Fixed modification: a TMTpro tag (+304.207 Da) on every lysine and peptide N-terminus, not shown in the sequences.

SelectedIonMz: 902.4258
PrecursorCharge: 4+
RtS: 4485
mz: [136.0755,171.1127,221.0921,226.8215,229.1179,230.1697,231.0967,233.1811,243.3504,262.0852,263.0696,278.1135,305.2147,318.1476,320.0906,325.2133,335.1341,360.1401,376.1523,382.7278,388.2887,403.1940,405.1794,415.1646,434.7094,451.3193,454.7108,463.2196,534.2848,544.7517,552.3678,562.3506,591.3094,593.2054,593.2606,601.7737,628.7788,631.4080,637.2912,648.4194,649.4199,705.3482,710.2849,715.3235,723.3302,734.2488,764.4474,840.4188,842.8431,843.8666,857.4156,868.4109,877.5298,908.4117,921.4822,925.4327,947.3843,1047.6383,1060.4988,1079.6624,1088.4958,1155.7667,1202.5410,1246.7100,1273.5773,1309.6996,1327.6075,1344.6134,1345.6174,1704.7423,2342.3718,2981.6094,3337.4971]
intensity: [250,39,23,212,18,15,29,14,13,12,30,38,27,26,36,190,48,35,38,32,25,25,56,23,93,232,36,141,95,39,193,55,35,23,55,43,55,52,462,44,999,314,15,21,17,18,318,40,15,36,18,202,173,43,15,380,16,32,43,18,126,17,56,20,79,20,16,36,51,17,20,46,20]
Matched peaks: y1 +K 451.3193, y2 +T 552.3678, y3 +P 649.4199, y3++ 325.2133, y4 +D 764.4474, y4++ 382.7278, y5 +L 877.5298, y7 +GI 1047.6383, y9 +DM[Oxidation] 1309.6996, b3 +GGD 534.2848, b4 +G 591.3094, b5 +N 705.3482, b6 +Y 868.4109, b7 +G 925.4327, b8 +Y 1088.4958, b9 +N 1202.5410, b10 +A 1273.5773, b11 +A 1344.6134, y3-H2O 631.4080, b7-NH3 908.4117, a6 840.4188, a8 1060.4988, internal GI 171.1127, internal YG 221.0921, internal ID 229.1179, internal TE 231.0967, internal NM[Oxidation] 262.0852, internal DM[Oxidation] 263.0696, internal NY 278.1135, internal M[Oxidation]GI 318.1476, internal DM[Oxidation]G 320.0906, internal GNY 335.1341, internal TEE 360.1401, internal M[Oxidation]ID 376.1523, Imm-Y 136.0755, tag ion 305.2147, b11 isotope 1345.6174
Peptide call: GGDGNYGYNAATEEYGNM[Oxidation]IDM[Oxidation]GILDPTK (0.99)
Mods: oxidation on M18 and oxidation on M21 | Molecular formula: C142[13C]14H238N34[15N]4O55S2 | Calculated mass: 3605.6787 Da | Share of listed intensity explained: 71% | Bonds covered: 16 of 27 | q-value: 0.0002 | Neutral mass: 3605.674 Da

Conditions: Protein digestion was performed with trypsin. The instrument used was Orbitrap Fusion Lumos.